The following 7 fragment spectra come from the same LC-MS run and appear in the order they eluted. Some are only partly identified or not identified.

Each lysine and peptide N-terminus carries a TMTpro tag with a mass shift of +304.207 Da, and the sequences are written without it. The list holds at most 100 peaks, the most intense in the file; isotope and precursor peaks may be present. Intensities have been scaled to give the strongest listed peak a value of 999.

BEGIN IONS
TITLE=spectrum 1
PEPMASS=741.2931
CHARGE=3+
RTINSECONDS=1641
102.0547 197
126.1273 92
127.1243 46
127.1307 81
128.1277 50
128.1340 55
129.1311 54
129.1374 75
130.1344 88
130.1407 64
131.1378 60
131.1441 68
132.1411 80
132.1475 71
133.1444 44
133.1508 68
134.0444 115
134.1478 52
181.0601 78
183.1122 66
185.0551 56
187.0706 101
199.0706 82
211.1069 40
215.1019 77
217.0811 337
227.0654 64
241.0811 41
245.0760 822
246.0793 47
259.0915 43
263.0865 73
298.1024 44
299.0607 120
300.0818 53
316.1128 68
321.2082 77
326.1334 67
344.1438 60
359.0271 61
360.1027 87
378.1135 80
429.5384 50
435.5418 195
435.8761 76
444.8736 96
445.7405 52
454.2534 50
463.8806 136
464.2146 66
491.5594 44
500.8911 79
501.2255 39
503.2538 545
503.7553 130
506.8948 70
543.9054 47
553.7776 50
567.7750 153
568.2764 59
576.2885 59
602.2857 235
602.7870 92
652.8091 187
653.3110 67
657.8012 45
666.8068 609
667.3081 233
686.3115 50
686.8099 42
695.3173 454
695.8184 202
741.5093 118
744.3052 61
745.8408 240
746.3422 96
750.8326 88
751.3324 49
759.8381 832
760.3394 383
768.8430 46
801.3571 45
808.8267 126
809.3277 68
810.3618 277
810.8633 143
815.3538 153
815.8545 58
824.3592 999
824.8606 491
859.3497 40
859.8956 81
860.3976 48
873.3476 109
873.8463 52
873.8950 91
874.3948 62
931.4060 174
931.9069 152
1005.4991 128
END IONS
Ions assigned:
263.0865,y2
378.1135,y3
445.7405,b8++
1005.4991,b9
503.2538,b9++
567.7750,b10++
744.3052,b13++
808.8267,b14++
873.3476,b15++
245.0760,y2-H2O
360.1027,y3-H2O
602.2857,b11-H3PO4++
666.8068,b12-H3PO4++
695.3173,b13-H3PO4++
759.8381,b14-H3PO4++
824.3592,b15-H3PO4++
873.8950,b16-H3PO4++
931.4060,b17-H3PO4++
187.0706,int(EG)
215.1019,int(VD)
241.0811,int(EE-H2O)
259.0915,int(EE)
298.1024,int(EGE-H2O)
316.1128,int(EGE)
326.1334,int(EVD-H2O)
344.1438,int(EVD)
102.0547,immonium E
126.1273,reporter ion
127.1243,reporter ion
127.1307,reporter ion
128.1277,reporter ion
128.1340,reporter ion
129.1311,reporter ion
129.1374,reporter ion
130.1344,reporter ion
130.1407,reporter ion
131.1378,reporter ion
131.1441,reporter ion
132.1411,reporter ion
132.1475,reporter ion
133.1444,reporter ion
133.1508,reporter ion
134.1478,reporter ion
246.0793,y2-H2O isotope
503.7553,b9++ isotope
568.2764,b10++ isotope
602.7870,b11-H3PO4++ isotope
667.3081,b12-H3PO4++ isotope
695.8184,b13-H3PO4++ isotope
760.3394,b14-H3PO4++ isotope
809.3277,b14++ isotope
824.8606,b15-H3PO4++ isotope
873.8463,b15++ isotope
874.3948,b16-H3PO4++ isotope
931.9069,b17-H3PO4++ isotope
Interpretation: RGGGSGGGDES(ph)EGEEVDED (prob. 98%)
Mods: phosphorylation on S11 | Chemical formula: C76[13C]7H130N23[15N]2O44P | Theoretical neutral mass: 2220.8617 Da | Precursor error: -1.9 ppm | Measured neutral mass: 2220.857 Da | Order taken from the database: R1-G8, S11-G13, E18-D19

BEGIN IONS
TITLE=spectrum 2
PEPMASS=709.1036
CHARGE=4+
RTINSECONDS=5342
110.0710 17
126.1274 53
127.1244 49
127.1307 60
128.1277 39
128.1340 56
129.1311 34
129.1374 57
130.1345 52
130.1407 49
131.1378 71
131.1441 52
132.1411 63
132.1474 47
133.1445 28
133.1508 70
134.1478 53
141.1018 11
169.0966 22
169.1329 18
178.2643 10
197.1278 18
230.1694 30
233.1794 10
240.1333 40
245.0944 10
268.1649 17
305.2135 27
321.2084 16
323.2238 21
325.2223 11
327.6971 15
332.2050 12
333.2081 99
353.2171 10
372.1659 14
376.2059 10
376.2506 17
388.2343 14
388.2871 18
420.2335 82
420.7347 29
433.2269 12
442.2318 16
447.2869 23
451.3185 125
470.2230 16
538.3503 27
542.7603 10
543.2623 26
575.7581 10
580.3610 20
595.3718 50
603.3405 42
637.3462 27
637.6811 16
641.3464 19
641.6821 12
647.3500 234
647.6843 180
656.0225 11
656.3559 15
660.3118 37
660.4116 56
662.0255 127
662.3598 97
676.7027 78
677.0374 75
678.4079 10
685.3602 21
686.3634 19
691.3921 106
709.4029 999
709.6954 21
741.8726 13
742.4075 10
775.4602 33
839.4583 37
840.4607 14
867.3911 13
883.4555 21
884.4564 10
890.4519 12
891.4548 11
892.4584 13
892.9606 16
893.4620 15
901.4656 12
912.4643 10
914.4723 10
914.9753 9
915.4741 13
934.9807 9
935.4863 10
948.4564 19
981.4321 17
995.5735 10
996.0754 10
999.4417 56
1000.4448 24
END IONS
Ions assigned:
451.3185,y1
538.3503,y2
595.3718,y3
742.4075,y4
839.4583,y5
420.2335,y5++
741.8726,y12++
376.2506,b1
447.2869,b2
999.4417,b7
678.4079,y4-CH4SO
775.4602,y5-CH4SO
388.2343,y5-CH4SO++
603.3405,b4-H3PO4
867.3911,b6-H2O
901.4656,b7-H3PO4
981.4321,b7-H2O
240.1333,int(PAA)
268.1649,int(PVA)
353.2171,int(PAAL)
470.2230,int(PVASD)
305.2135,cleaved tag
126.1274,reporter ion
127.1244,reporter ion
127.1307,reporter ion
128.1277,reporter ion
128.1340,reporter ion
129.1311,reporter ion
129.1374,reporter ion
130.1345,reporter ion
130.1407,reporter ion
131.1378,reporter ion
131.1441,reporter ion
132.1411,reporter ion
132.1474,reporter ion
133.1445,reporter ion
133.1508,reporter ion
134.1478,reporter ion
420.7347,y5++ isotope
840.4607,y5 isotope
1000.4448,b7 isotope
Interpretation: AASS(ph)PSNPAALPVASDSSPM(ox)GSK (prob. 95%)
Mods: phosphorylation on S4 and oxidation on M20 | Chemical formula: C104[13C]14H196N27[15N]4O44PS | Theoretical neutral mass: 2832.3862 Da | Precursor error: -0.3 ppm | Measured neutral mass: 2832.385 Da | Order taken from the database: S3-N7, P8-L11, P12-S18

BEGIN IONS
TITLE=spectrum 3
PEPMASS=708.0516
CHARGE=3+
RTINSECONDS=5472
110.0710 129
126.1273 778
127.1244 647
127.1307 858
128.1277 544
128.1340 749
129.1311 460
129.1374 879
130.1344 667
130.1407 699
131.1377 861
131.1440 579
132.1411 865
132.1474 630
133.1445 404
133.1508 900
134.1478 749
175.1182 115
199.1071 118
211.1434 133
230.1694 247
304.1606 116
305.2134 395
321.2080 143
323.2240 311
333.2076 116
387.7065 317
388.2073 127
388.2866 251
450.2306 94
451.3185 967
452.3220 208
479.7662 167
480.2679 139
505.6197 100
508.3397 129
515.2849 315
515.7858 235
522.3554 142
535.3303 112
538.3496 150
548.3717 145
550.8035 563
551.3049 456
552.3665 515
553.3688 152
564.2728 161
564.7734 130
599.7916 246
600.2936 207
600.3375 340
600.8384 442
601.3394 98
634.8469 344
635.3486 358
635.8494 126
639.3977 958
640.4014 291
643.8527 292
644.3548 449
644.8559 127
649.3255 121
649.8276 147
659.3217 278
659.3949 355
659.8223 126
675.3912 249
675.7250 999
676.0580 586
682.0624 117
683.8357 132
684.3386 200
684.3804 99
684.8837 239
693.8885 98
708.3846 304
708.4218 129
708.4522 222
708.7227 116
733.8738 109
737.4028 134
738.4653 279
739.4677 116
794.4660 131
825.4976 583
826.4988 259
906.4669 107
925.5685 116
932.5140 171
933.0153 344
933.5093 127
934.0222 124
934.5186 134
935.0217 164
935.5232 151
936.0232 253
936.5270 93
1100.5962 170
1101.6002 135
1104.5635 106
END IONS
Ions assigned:
451.3185,y1
552.3665,y2
639.3977,y3
738.4653,y4
825.4976,y5
564.2728,b7++
599.7916,b8++
649.3255,b9++
387.7065,b4-H3PO4++
479.7662,b6-H3PO4++
515.2849,b7-H3PO4++
1100.5962,b8-H3PO4
550.8035,b8-H3PO4++
600.3375,b9-H3PO4++
643.8527,b10-H3PO4++
683.8357,b10-H2O++
675.3912,precursor-H3PO4+++
305.2134,cleaved tag
126.1273,reporter ion
127.1244,reporter ion
127.1307,reporter ion
128.1277,reporter ion
128.1340,reporter ion
129.1311,reporter ion
129.1374,reporter ion
130.1344,reporter ion
130.1407,reporter ion
131.1377,reporter ion
131.1440,reporter ion
132.1411,reporter ion
132.1474,reporter ion
133.1445,reporter ion
133.1508,reporter ion
134.1478,reporter ion
388.2073,b4-H3PO4++ isotope
452.3220,y1 isotope
480.2679,b6-H3PO4++ isotope
515.7858,b7-H3PO4++ isotope
551.3049,b8-H3PO4++ isotope
553.3688,y2 isotope
564.7734,b7++ isotope
600.2936,b8++ isotope
600.8384,b9-H3PO4++ isotope
601.3394,b9-H3PO4++ 2nd isotope
640.4014,y3 isotope
644.3548,b10-H3PO4++ isotope
644.8559,b10-H3PO4++ 2nd isotope
649.8276,b9++ isotope
684.3386,b10-H2O++ isotope
739.4677,y4 isotope
826.4988,y5 isotope
1101.6002,b8-H3PO4 isotope
Interpretation: S(ph)REDLAAAVSVSTK (prob. 90%)
Mods: phosphorylation on S1 | Chemical formula: C75[13C]14H155N20[15N]4O32P | Theoretical neutral mass: 2121.1328 Da | Precursor error: +0.1 ppm | Measured neutral mass: 2121.133 Da | Order taken from the database: S1-A7

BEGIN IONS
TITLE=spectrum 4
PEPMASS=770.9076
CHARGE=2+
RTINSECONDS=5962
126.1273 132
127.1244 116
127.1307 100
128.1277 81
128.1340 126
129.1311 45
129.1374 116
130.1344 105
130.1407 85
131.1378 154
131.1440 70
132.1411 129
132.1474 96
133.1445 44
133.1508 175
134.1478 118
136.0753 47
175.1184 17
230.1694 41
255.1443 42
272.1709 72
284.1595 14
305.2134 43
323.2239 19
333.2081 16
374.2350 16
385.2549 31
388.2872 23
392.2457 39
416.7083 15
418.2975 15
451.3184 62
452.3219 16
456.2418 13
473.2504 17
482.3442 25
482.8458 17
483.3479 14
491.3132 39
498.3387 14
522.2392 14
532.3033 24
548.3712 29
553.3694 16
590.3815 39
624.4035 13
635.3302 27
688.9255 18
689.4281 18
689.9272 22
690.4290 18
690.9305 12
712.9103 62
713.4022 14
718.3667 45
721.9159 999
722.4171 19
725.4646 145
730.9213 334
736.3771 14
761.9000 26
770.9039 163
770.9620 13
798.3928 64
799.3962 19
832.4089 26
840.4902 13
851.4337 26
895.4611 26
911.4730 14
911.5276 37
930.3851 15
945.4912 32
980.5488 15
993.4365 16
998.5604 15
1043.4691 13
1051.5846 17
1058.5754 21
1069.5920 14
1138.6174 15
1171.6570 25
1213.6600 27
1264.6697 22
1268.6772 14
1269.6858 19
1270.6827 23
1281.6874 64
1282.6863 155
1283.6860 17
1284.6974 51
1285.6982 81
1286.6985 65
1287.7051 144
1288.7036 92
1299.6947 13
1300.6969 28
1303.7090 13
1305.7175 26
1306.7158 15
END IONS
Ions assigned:
175.1184,y1
272.1709,y2
385.2549,y3
498.3387,y4
725.4646,y6
840.4902,y7
911.5276,y8
392.2457,b1
930.3851,b6
1043.4691,b7
255.1443,y2-NH3
980.5488,y9-H3PO4
1051.5846,y10-H3PO4
532.3033,b3-H3PO4
718.3667,b5-H3PO4
832.4089,b6-H3PO4
945.4912,b7-H3PO4
1058.5754,b8-H3PO4
1171.6570,b9-H3PO4
721.9159,precursor-H3PO4++
761.9000,precursor-H2O++
770.9039,precursor++
456.2418,int(DNLI)
305.2134,cleaved tag
126.1273,reporter ion
127.1244,reporter ion
127.1307,reporter ion
128.1277,reporter ion
128.1340,reporter ion
129.1311,reporter ion
129.1374,reporter ion
130.1344,reporter ion
130.1407,reporter ion
131.1378,reporter ion
131.1440,reporter ion
132.1411,reporter ion
132.1474,reporter ion
133.1445,reporter ion
133.1508,reporter ion
134.1478,reporter ion
722.4171,precursor-H3PO4++ isotope
Interpretation: SAS(ph)ADNLILPR (prob. 80%) or S(ph)ASADNLILPR (prob. 15%)
Measured neutral mass: 1539.801 Da

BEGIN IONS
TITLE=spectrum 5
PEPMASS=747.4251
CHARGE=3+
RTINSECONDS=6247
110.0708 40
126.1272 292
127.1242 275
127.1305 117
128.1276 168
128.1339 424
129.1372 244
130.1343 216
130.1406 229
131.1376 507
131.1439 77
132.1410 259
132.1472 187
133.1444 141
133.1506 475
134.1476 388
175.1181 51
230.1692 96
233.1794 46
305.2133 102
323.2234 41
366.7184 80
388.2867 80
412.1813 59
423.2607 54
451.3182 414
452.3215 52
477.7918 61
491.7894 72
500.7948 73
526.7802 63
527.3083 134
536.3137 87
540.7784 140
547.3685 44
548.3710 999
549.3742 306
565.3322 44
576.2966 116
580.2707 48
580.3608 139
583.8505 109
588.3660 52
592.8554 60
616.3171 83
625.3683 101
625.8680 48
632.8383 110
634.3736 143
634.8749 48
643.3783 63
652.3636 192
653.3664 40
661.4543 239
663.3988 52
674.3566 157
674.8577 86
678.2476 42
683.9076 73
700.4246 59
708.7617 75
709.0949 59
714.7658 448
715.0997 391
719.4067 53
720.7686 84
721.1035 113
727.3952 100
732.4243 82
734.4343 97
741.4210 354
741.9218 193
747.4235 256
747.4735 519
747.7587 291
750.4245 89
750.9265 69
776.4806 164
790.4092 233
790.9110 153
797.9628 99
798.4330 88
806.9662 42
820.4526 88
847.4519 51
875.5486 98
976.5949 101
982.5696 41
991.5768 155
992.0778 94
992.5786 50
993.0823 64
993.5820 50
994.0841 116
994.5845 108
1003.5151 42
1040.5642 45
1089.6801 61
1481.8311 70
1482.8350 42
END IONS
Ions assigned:
451.3182,y1
548.3710,y2
661.4543,y3
776.4806,y4
875.5486,y5
976.5949,y6
1089.6801,y7
540.7784,b6++
576.2966,b7++
632.8383,b8++
790.4092,b11++
732.4243,b4-H3PO4
366.7184,b4-H3PO4++
423.2607,b5-H3PO4++
982.5696,b6-H3PO4
491.7894,b6-H3PO4++
527.3083,b7-H3PO4++
583.8505,b8-H3PO4++
634.3736,b9-H3PO4++
674.3566,b9-H2O++
683.9076,b10-H3PO4++
1481.8311,b11-H3PO4
797.9628,b12-H3PO4++
714.7658,precursor-H3PO4+++
741.4210,precursor-H2O+++
747.4235,precursor+++
110.0708,immonium H
305.2133,cleaved tag
126.1272,reporter ion
127.1242,reporter ion
127.1305,reporter ion
128.1276,reporter ion
128.1339,reporter ion
129.1372,reporter ion
130.1343,reporter ion
130.1406,reporter ion
131.1376,reporter ion
131.1439,reporter ion
132.1410,reporter ion
132.1472,reporter ion
133.1444,reporter ion
133.1506,reporter ion
134.1476,reporter ion
452.3215,y1 isotope
549.3742,y2 isotope
634.8749,b9-H3PO4++ isotope
674.8577,b9-H2O++ isotope
715.0997,precursor-H3PO4+++ isotope
747.7587,precursor+++ isotope
790.9110,b11++ isotope
1482.8350,b11-H3PO4 isotope
Interpretation: TRTS(ph)LHALTVDLPK (prob. 80%) or T(ph)RTSLHALTVDLPK (prob. 15%) or TRT(ph)SLHALTVDLPK (prob. 5%)
Measured neutral mass: 2239.253 Da

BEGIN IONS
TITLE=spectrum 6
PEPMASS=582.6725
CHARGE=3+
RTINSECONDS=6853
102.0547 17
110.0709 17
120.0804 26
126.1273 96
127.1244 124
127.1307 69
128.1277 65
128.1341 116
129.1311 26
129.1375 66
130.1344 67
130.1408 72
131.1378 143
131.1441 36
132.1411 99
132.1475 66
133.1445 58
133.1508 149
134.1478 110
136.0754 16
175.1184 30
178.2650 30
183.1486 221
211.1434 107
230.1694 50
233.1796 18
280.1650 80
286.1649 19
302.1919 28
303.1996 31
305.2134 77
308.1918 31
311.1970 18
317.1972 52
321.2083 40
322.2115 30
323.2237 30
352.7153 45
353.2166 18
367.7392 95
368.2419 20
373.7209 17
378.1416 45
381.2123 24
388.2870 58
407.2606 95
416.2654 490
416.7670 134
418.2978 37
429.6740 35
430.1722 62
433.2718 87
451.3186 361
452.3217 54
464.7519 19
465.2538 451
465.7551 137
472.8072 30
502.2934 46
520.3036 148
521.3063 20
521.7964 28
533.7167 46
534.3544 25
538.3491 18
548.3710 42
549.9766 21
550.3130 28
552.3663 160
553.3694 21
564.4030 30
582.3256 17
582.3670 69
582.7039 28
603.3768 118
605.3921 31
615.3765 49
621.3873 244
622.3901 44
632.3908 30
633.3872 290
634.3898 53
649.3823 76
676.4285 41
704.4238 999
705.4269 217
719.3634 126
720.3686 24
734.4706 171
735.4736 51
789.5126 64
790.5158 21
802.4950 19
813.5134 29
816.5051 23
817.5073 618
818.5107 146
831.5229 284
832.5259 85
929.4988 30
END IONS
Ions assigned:
451.3186,y1
552.3663,y2
719.3634,y3
929.4988,y5
465.2538,y5++
521.7964,y6++
433.2718,b1
520.3036,b2
633.3872,b3
704.4238,b4
817.5073,b5
534.3544,y2-H2O
621.3873,y3-H3PO4
311.1970,y3-H3PO4++
734.4706,y4-H3PO4
367.7392,y4-H3PO4++
831.5229,y5-H3PO4
416.2654,y5-H3PO4++
472.8072,y6-H3PO4++
502.2934,b2-H2O
615.3765,b3-H2O
605.3921,a3
676.4285,a4
789.5126,a5
183.1486,int(LP-CO)
211.1434,int(LP)
378.1416,int(PLS(ph))
305.2134,cleaved tag
126.1273,reporter ion
127.1244,reporter ion
127.1307,reporter ion
128.1277,reporter ion
128.1341,reporter ion
129.1311,reporter ion
129.1375,reporter ion
130.1344,reporter ion
130.1408,reporter ion
131.1378,reporter ion
131.1441,reporter ion
132.1411,reporter ion
132.1475,reporter ion
133.1445,reporter ion
133.1508,reporter ion
134.1478,reporter ion
368.2419,y4-H3PO4++ isotope
416.7670,y5-H3PO4++ isotope
452.3217,y1 isotope
465.7551,y5++ isotope
521.3063,b2 isotope
553.3694,y2 isotope
622.3901,y3-H3PO4 isotope
634.3898,b3 isotope
705.4269,b4 isotope
720.3686,y3 isotope
735.4736,y4-H3PO4 isotope
790.5158,a5 isotope
818.5107,b5 isotope
832.5259,y5-H3PO4 isotope
Interpretation: QSLALPLS(ph)TK (prob. 98%)
Mods: phosphorylation on S8 | Chemical formula: C63[13C]14H135N14[15N]4O24P | Theoretical neutral mass: 1744.9985 Da | Precursor error: -1.6 ppm | Measured neutral mass: 1744.996 Da | Order taken from the database: P6-L7

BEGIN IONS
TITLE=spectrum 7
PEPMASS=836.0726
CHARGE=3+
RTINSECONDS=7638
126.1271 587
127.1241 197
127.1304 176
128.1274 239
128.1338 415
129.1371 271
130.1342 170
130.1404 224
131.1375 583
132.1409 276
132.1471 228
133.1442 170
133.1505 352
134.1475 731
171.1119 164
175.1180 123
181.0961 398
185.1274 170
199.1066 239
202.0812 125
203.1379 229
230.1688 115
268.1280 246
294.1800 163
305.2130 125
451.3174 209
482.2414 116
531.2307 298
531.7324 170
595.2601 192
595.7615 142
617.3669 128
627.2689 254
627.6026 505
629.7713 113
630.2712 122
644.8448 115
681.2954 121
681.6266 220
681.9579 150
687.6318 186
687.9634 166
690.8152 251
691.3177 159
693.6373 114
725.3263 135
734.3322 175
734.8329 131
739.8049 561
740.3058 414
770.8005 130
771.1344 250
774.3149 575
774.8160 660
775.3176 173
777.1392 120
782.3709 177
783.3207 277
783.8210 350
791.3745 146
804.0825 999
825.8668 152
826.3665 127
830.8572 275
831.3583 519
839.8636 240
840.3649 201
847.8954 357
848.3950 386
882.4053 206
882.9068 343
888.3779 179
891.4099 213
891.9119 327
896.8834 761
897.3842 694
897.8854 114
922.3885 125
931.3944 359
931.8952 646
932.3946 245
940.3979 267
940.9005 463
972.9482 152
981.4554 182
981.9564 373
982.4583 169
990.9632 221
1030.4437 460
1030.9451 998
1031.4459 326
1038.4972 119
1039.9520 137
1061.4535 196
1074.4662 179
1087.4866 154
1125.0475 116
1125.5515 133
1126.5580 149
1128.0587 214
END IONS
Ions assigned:
203.1379,y2
1061.4535,b7
531.2307,b7++
595.2601,b8++
739.8049,b11++
783.3207,b12++
839.8636,b13++
896.8834,b14++
940.3979,b15++
185.1274,y2-H2O
617.3669,b3-H2O
482.2414,b7-H3PO4++
629.7713,b9-H2O++
690.8152,b11-H3PO4++
734.3322,b12-H3PO4++
774.3149,b12-H2O++
830.8572,b13-H2O++
847.8954,b14-H3PO4++
888.3779,b14-NH3++
891.4099,b15-H3PO4++
931.3944,b15-H2O++
931.8952,b15-NH3++
1030.4437,b17-H2O++
1030.9451,b17-NH3++
1087.4866,b18-NH3++
171.1119,int(PT-CO)
181.0961,int(PT-H2O)
199.1066,int(PT)
202.0812,int(NS)
305.2130,cleaved tag
126.1271,reporter ion
127.1241,reporter ion
127.1304,reporter ion
128.1274,reporter ion
128.1338,reporter ion
129.1371,reporter ion
130.1342,reporter ion
130.1404,reporter ion
131.1375,reporter ion
132.1409,reporter ion
132.1471,reporter ion
133.1442,reporter ion
133.1505,reporter ion
134.1475,reporter ion
531.7324,b7++ isotope
595.7615,b8++ isotope
630.2712,b9-H2O++ isotope
691.3177,b11-H3PO4++ isotope
734.8329,b12-H3PO4++ isotope
740.3058,b11++ isotope
774.8160,b12-H2O++ isotope
775.3176,b12-H2O++ 2nd isotope
783.8210,b12++ isotope
831.3583,b13-H2O++ isotope
840.3649,b13++ isotope
848.3950,b14-H3PO4++ isotope
891.9119,b15-H3PO4++ isotope
897.3842,b14++ isotope
897.8854,b14++ 2nd isotope
932.3946,b15-NH3++ isotope
940.9005,b15++ isotope
1031.4459,b17-NH3++ isotope
Interpretation: RSSSS(ph)GDQSSDSLNSPTLLAL (prob. 45%) or RSSS(ph)SGDQSSDSLNSPTLLAL (prob. 25%) or RSS(ph)SSGDQSSDSLNSPTLLAL (prob. 15%) or RS(ph)SSSGDQSSDSLNSPTLLAL (prob. 10%)
Measured neutral mass: 2505.196 Da

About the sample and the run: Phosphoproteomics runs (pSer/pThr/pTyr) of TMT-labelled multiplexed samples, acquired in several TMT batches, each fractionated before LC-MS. TMT-labelled peptides enriched for phosphopeptides (pS/pT/pY), fractionated, analysed by LC-MS with a 180 min gradient. Sample details: fraction: 1. Digested with trypsin. Fragmentation used: HCD.